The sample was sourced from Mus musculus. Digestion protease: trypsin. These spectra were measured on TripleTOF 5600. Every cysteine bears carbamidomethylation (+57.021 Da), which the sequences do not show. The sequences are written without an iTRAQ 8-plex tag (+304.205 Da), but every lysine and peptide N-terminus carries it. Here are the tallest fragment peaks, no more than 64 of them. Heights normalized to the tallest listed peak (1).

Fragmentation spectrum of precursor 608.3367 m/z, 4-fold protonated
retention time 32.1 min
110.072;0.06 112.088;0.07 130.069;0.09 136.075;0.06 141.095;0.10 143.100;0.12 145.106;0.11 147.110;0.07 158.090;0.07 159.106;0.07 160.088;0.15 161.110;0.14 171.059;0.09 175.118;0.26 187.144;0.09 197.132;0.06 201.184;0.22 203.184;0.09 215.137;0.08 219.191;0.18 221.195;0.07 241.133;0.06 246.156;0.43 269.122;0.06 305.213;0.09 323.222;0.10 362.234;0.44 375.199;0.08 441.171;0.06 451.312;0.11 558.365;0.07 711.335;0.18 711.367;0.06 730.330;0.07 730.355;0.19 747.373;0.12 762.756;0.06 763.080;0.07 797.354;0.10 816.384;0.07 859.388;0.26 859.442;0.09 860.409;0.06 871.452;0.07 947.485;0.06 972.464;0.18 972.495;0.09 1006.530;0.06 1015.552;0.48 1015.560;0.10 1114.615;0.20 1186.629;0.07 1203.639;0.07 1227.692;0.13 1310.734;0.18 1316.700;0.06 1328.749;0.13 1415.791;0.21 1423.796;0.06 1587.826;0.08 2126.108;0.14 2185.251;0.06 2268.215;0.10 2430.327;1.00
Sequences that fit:
- GPVREGDVLTLLESEREAR, confident
Modifications: only the fixed ones
Elemental formula: C96[13C]7H176N31[15N]O35
Monoisotopic mass: 2429.3181 Da
Mass error: -0.2 ppm
Intensity explained: 59%
Backbone bonds with an ion: 11 of 18
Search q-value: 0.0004
Protein match: Small ribosomal subunit protein eS28 (Rps28, P62858)
Neutral mass: 2429.318 Da
Order not fixed by the main ion series: P2-V3, R4-E5, G6-D7, L11-E13, S14-R16
Matched peaks: 112.09 = immonium R-NH3, 158.09 = y1-NH3, 175.12 = y1, 187.14 = int LT-CO, 215.14 = int LT, 246.16 = y2, 305.21 = tag ion, 362.23 = b1, 375.20 = y3, 558.37 = b3, 730.36 = y6-NH3, 747.37 = y6, 859.39 = y7-NH3, 972.46 = y8-NH3, 1015.55 = b7, 1114.62 = b8, 1186.63 = y10-NH3, 1203.64 = y10, 1227.69 = b9, 1310.73 = b10-H2O, 1316.70 = y11, 1328.75 = b10, 1415.79 = y12, 1423.80 = b11-H2O, 1587.83 = y14, 2430.33 = parent